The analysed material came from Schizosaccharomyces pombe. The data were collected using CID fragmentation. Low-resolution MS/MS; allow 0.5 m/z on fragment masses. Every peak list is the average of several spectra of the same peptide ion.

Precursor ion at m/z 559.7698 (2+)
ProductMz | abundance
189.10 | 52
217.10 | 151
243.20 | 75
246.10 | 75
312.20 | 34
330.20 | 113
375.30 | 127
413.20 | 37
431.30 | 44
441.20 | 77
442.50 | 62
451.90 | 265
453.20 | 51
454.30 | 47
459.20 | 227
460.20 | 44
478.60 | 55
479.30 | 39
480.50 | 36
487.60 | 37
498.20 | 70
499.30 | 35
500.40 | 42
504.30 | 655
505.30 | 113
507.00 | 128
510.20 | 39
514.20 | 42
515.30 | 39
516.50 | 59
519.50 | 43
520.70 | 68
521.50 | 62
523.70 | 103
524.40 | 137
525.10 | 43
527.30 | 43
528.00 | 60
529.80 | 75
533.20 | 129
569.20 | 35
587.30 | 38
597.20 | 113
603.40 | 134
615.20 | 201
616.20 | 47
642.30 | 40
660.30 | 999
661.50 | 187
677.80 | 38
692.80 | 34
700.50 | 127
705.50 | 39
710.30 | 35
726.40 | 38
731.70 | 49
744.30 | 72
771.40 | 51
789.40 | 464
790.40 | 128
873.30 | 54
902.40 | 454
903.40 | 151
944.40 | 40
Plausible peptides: {"SELEGVEEAR": "99%"}
Chemical formula: C45H75N13O20; Monoisotopic mass: 1117.5251 Da; Intensity explained: 68%; From protein: Probable 26S proteasome regulatory subunit rpn3 (rpn3, O42897); Position in protein: 466-475; Species: Schizosaccharomyces pombe
Annotated peaks: 189.10 [a(2)]; 217.10 [b(2)]; 246.10 [y(2)]; 312.20 [b(3)-H2O]; 330.20 [b(3)]; 375.30 [y(3)]; 431.30 [a(4)]; 441.20 [b(4)-H2O]; 451.90 [y(8)²⁺]; 459.20 [b(4)]; 460.20 [b(4) M+1]; 498.20 [b(5)-H2O]; 504.30 [y(4)]; 505.30 [y(4) M+1]; 587.30 [a(6)]; 603.40 [y(5)]; 615.20 [b(6)]; 616.20 [b(6) M+1]; 642.30 [y(6)-H2O]; 660.30 [y(6)]; 726.40 [b(7)-H2O]; 744.30 [b(7)]; 771.40 [y(7)-H2O]; 789.40 [y(7)]; 790.40 [y(7) M+1]; 902.40 [y(8)]; 903.40 [y(8) M+1]; 944.40 [b(9)]